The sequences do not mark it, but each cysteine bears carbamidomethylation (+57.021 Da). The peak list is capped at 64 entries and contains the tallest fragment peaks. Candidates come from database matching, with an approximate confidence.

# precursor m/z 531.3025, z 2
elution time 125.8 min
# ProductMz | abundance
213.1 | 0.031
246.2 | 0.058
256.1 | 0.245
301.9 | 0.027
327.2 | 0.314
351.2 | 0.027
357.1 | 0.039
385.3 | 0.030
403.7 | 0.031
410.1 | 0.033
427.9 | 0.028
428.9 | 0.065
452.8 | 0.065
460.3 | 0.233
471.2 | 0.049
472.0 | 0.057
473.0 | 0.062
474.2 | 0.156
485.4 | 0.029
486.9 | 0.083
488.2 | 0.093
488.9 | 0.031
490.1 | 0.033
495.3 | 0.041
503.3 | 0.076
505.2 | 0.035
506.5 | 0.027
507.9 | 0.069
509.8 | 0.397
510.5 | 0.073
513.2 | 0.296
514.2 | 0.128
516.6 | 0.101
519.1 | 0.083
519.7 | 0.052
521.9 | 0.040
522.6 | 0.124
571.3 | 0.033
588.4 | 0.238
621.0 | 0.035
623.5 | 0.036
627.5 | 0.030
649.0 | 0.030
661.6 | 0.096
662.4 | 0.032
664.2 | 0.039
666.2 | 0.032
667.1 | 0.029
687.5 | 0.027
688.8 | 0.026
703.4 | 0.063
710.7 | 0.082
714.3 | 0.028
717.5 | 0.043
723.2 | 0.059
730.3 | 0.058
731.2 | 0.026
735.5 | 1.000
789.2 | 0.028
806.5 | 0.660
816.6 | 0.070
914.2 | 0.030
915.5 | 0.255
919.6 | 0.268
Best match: (carb)-VIAFNDIVK (confidence 0.85)
Modifications: carbamylation on the N-terminus | Theoretical neutral mass: 1060.5917 Da | Precursor mass error: -1.2 ppm | Matched intensity: 56% | Cleavages seen: 6 of 8 | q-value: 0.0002 | Protein: Glutamate--tRNA ligase (gltX, P22250) | Location: 164-172 | Protein's organism: Bacillus subtilis | Neutral mass: 1060.590 Da | Order not shown by the fragments: F4-D6
Marked peaks: {"246.2": "y2", "256.1": "b2", "327.2": "b3", "460.3": "y8^2", "474.2": "y4 or b4", "522.6": "parent-H2O^2", "588.4": "y5 or b5", "703.4": "b6", "717.5": "y6-H2O", "735.5": "y6", "806.5": "y7", "816.6": "b7", "915.5": "b8", "919.6": "y8"}

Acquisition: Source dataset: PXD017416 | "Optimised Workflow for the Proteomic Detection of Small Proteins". The material is from Bacillus subtilis subsp. subtilis str. 168. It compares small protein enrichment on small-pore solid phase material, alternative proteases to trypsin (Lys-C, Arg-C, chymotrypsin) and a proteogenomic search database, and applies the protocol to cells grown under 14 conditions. Recorded for this sample: strain: 168 trp+; material: cells; extract: Lys-C digest; method: LTQ Orbitrap Elite, CID. Protease used: trypsin. For these spectra the fragmentation method was CID. Fragments were measured at unit resolution, so match them within 0.5 m/z.